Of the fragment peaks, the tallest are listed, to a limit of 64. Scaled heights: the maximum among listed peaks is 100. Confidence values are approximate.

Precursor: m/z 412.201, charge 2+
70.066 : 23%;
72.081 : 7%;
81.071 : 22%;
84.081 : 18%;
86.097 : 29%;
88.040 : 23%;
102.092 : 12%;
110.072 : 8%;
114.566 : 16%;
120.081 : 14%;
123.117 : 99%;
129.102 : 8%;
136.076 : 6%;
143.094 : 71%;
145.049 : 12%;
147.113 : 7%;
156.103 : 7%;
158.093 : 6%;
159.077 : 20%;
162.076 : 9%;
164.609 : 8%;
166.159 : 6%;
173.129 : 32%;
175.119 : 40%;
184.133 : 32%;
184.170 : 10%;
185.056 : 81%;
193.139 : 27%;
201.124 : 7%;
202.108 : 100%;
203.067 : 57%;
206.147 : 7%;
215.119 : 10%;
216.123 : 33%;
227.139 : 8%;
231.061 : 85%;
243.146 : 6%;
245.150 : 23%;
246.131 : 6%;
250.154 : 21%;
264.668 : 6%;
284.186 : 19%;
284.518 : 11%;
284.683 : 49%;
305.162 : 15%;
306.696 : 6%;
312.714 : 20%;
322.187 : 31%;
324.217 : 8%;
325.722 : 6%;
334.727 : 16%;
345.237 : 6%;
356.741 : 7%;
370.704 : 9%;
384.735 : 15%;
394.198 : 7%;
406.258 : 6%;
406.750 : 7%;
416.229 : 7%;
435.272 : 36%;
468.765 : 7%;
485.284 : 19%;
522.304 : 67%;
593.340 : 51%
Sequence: DDASLFR
Match confidence: very strong
Other candidates: none close
Chemical formula: C35H54N10O13
Theoretical neutral mass: 822.3872 Da
Cleavages seen: 5 of 6
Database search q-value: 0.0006
Source protein: Light harvesting complex protein (LHCP29, D7FPU8)
Location: 67-73
Organism: Ectocarpus siliculosus
Precursor neutral mass: 822.387 Da
Stretches of unproven order: none
Matched peaks: 231.061 [b2]; 522.304 [y4]; 203.067 [a2]; 593.340 [y5]; 175.119 [y1]; 435.272 [y3]; 322.187 [y2]; 86.097 [L/I immonium]; 88.040 [a1]; 305.162 [y2-NH3]; 120.081 [F immonium]; 158.093 [y1-NH3]

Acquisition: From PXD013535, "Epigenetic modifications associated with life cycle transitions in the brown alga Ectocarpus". Derived from Ectocarpus siliculosus. The sample: strain: Ec32; material: histones from isolated nuclei; extract: acid-extracted histones, SDS-PAGE gel band, protease digest. Enzyme: trypsin. Data were collected with HCD fragmentation on Q Exactive HF-X.